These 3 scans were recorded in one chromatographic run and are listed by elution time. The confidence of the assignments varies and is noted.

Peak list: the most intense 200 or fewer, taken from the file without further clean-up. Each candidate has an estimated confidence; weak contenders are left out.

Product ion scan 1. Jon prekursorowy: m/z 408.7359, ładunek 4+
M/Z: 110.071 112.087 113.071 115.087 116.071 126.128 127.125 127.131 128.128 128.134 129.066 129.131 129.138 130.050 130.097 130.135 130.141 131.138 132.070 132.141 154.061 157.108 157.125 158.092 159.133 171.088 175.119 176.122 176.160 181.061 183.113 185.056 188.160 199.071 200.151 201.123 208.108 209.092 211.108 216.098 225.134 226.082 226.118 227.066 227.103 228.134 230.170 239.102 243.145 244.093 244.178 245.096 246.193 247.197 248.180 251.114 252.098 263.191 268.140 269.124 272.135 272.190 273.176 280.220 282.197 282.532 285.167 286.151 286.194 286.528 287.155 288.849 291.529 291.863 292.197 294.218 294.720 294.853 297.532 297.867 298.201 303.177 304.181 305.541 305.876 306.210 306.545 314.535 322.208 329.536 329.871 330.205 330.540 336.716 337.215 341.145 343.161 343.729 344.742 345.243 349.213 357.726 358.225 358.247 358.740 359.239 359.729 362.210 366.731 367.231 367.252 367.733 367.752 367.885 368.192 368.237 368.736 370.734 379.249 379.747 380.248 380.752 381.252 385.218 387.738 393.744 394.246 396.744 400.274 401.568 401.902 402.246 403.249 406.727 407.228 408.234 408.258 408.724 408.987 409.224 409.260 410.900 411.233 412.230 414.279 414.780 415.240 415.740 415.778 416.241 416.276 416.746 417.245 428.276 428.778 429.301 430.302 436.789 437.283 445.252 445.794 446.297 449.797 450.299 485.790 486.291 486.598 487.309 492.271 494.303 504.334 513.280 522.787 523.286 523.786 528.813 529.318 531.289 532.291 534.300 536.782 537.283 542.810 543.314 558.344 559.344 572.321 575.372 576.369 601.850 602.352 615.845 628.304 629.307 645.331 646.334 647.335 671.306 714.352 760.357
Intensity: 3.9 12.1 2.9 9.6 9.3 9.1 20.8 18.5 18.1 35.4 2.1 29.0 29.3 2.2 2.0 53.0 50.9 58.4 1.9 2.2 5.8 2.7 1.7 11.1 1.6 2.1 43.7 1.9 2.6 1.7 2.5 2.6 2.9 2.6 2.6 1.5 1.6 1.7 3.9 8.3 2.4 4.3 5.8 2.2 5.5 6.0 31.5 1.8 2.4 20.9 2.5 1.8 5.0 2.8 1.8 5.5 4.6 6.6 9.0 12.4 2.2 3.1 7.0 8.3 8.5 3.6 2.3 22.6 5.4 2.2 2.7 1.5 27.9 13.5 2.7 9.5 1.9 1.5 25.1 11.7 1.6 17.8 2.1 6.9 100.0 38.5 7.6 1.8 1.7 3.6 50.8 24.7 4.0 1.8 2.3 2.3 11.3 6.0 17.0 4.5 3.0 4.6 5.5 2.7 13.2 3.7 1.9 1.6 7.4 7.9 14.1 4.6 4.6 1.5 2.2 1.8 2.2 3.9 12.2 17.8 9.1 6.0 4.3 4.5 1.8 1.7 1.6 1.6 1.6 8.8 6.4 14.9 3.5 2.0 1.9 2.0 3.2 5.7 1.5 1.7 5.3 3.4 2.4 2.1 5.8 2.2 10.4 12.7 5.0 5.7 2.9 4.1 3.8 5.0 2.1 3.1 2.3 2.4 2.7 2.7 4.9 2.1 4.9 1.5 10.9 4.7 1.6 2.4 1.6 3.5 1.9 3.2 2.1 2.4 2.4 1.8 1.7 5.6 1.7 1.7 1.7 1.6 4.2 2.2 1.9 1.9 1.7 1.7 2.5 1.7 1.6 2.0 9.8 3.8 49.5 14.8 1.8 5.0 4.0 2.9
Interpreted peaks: 175.119 = y1 | 303.177 = y2 | 402.246 = y3 | 531.289 = y4 | 645.331 = y5 | 760.357 = y6 | 294.218 = b1^2+ | 358.740 = b2^2+ | 436.789 = b3^2+ | 291.529 = b3^3+ | 494.303 = b4^2+ | 329.871 = b4^3+ | 367.885 = b5^3+ | 615.845 = b6^2+ | 410.900 = b6^3+ | 157.108 = y1-18 | 158.092 = y1-17 | 285.167 = y2-18 | 286.151 = y2-17 | 385.218 = y3-17 | 513.280 = y4-18 | 628.304 = y5-17 | 428.276 = b3-17^2+ | 485.790 = b4-17^2+ | 542.810 = b5-17^2+ | 343.161 = internal NEV | 112.087 = imm(R-17) | 230.170 = intact tag | 126.128 = reporter ion | 127.125 = reporter ion | 127.131 = reporter ion | 128.128 = reporter ion | 128.134 = reporter ion | 129.131 = reporter ion | 129.138 = reporter ion | 130.135 = reporter ion | 130.141 = reporter ion | 131.138 = reporter ion | 132.141 = reporter ion isotope | 176.122 = y1 isotope | 287.155 = y2-17 isotope | 291.863 = b3^3+ isotope | 292.197 = b3^3+ 2nd isotope | 294.720 = b1^2+ isotope | 304.181 = y2 isotope | 330.205 = b4^3+ isotope | 330.540 = b4^3+ 2nd isotope | 359.239 = b2^2+ isotope | 403.249 = y3 isotope | 411.233 = b6^3+ isotope | 428.778 = b3-17^2+ isotope | 486.291 = b4-17^2+ isotope | 532.291 = y4 isotope | 543.314 = b5-17^2+ isotope | 629.307 = y5-17 isotope | 646.334 = y5 isotope | 647.335 = y5 2nd isotope
Peptide candidates:
1. [TMT6plex]-K[TMT6plex]ERN[Deamidated]NEVQR [95%]
Theoretical neutral mass: 1630.9157 Da
Precursor error: -0.7 ppm
Share of listed intensity explained: 52%
Backbone bonds with an ion: 8 of 8

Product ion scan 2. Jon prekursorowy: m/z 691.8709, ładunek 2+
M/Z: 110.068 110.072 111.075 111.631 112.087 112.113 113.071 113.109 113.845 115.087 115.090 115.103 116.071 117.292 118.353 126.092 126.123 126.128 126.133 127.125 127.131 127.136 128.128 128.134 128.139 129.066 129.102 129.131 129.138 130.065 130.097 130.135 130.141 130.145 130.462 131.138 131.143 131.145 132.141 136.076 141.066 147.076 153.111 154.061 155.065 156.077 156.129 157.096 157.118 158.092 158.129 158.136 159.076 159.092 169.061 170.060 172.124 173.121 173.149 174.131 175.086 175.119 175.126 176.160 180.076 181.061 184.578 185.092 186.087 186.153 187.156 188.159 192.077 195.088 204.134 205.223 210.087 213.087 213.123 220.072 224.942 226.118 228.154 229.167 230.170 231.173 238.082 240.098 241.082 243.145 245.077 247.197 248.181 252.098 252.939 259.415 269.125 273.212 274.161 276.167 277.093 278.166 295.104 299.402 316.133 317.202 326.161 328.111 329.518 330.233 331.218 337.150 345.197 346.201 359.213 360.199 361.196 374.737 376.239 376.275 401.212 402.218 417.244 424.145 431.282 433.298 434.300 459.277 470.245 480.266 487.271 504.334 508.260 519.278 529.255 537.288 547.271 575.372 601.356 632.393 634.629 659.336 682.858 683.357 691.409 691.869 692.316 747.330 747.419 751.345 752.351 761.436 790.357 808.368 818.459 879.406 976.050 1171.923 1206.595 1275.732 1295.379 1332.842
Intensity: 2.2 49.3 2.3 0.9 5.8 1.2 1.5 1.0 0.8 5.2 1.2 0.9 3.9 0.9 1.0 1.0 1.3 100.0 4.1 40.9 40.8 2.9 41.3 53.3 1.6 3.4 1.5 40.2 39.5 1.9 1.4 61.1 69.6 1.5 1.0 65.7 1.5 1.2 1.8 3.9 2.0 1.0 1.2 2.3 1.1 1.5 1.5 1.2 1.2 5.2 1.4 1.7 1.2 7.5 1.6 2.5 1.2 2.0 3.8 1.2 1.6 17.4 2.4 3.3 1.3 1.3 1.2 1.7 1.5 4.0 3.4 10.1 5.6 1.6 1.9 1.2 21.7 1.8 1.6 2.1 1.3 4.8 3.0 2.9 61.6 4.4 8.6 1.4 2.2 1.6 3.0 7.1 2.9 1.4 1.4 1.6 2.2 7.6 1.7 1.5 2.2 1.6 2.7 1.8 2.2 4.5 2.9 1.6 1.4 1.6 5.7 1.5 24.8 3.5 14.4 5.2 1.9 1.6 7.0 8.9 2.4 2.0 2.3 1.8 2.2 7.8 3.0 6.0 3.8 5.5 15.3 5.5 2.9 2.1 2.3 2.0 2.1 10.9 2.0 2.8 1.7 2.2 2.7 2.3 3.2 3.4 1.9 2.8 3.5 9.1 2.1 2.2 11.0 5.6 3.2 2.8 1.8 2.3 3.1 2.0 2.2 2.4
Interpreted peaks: 376.275 = y1 | 504.334 = y2 | 575.372 = y3 | 632.393 = y4 | 747.419 = y5 | 345.197 = b1 | 508.260 = b2 | 751.345 = b5 | 808.368 = b6 | 879.406 = b7 | 790.357 = b6-18 | 317.202 = a1 | 480.266 = a2 | 682.858 = prec-18^2+ | 691.869 = prec^2+ | 136.076 = imm(Y) | 230.170 = intact tag | 126.123 = reporter ion | 126.128 = reporter ion | 126.133 = reporter ion | 127.125 = reporter ion | 127.131 = reporter ion | 127.136 = reporter ion | 128.128 = reporter ion | 128.134 = reporter ion | 128.139 = reporter ion | 129.131 = reporter ion | 129.138 = reporter ion | 130.135 = reporter ion | 130.141 = reporter ion | 130.145 = reporter ion | 131.138 = reporter ion | 131.143 = reporter ion | 131.145 = reporter ion | 132.141 = reporter ion isotope | 231.173 = intact tag isotope | 346.201 = b1 isotope | 683.357 = prec-18^2+ isotope | 752.351 = b5 isotope
Peptide candidates:
1. [TMT6plex]-DYAGDGAQK[TMT6plex] [75%]

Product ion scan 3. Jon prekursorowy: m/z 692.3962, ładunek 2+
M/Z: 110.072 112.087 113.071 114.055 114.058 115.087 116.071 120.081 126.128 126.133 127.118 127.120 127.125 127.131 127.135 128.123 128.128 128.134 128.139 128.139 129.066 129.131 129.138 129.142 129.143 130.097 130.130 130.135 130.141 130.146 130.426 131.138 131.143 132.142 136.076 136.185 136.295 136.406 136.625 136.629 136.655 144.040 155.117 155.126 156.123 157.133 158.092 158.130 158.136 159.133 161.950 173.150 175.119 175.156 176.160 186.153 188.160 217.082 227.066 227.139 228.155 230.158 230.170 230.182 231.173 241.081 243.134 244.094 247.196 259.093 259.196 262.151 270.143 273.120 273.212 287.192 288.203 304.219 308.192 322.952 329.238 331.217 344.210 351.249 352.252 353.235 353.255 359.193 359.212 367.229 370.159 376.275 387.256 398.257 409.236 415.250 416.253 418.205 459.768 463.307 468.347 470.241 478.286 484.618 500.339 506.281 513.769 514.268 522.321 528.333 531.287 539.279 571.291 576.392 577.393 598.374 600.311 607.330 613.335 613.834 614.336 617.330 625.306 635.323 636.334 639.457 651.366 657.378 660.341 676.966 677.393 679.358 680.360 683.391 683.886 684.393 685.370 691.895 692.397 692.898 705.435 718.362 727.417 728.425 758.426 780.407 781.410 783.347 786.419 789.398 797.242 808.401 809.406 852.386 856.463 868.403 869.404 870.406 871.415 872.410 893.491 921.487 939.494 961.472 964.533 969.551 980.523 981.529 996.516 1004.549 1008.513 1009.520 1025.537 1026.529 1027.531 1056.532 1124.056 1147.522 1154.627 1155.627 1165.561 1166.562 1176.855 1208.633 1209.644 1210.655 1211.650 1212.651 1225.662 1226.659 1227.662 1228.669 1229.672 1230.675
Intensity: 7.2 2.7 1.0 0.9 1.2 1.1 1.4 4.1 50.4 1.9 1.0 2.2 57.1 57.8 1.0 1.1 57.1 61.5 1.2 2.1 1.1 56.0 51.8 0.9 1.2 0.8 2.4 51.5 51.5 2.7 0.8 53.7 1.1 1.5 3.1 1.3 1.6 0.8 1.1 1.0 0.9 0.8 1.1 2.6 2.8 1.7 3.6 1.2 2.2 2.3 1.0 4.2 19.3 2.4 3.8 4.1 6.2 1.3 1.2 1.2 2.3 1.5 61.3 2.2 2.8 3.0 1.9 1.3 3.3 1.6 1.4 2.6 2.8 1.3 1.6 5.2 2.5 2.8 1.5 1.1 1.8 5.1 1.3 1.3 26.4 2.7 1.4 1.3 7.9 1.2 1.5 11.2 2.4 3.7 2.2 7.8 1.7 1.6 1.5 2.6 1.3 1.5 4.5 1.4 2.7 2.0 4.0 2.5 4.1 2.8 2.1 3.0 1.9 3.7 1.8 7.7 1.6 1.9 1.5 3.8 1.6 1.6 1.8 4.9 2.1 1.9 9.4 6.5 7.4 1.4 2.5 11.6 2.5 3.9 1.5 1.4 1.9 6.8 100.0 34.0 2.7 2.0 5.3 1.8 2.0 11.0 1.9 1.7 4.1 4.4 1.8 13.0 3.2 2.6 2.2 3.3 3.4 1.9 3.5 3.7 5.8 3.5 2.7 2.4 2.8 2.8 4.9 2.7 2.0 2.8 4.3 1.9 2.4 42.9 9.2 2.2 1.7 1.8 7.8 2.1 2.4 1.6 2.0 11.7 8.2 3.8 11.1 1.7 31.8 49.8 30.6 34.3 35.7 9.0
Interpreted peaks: 376.275 = y1 | 463.307 = y2 | 576.392 = y3 | 705.435 = y4 | 856.463 = y5 | 969.551 = y6 | 287.192 = b1 | 415.250 = b2 | 528.333 = b3 | 679.358 = b4 | 808.401 = b5 | 921.487 = b6 | 1008.513 = b7 | 259.196 = a1 | 387.256 = a2 | 500.339 = a3 | 651.366 = a4 | 780.407 = a5 | 893.491 = a6 | 980.523 = a7 | 683.391 = prec-18^2+ | 692.397 = prec^2+ | 230.170 = intact tag | 126.128 = reporter ion | 126.133 = reporter ion | 127.118 = reporter ion | 127.120 = reporter ion | 127.125 = reporter ion | 127.131 = reporter ion | 127.135 = reporter ion | 128.123 = reporter ion | 128.128 = reporter ion | 128.134 = reporter ion | 128.139 = reporter ion | 128.139 = reporter ion | 129.131 = reporter ion | 129.138 = reporter ion | 129.142 = reporter ion | 129.143 = reporter ion | 130.130 = reporter ion | 130.135 = reporter ion | 130.141 = reporter ion | 130.146 = reporter ion | 131.138 = reporter ion | 131.143 = reporter ion | 132.142 = reporter ion isotope | 231.173 = intact tag isotope | 416.253 = b2 isotope | 577.393 = y3 isotope | 680.360 = b4 isotope | 683.886 = prec-18^2+ isotope | 684.393 = prec-18^2+ 2nd isotope | 692.898 = prec^2+ isotope | 781.410 = a5 isotope | 809.406 = b5 isotope | 981.529 = a7 isotope | 1009.520 = b7 isotope
Peptide candidates:
1. [TMT6plex]-GQIEELSK[TMT6plex] with a sodium ion in place of a proton (+21.982 Da); the site is not settled [40%]

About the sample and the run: Organism: Lathyrus oleraceus subsp. oleraceus. Yellow pea seeds were treated with radio frequency processing and the protein isolate was analysed by TMT-labelled global proteomics. Runs are fractions of two TMT plexes; the mixed conditions are labelled within each run. The sample: material: seed protein isolate. Proteolytic enzyme: trypsin. Run on Q Exactive, fragmented with HCD.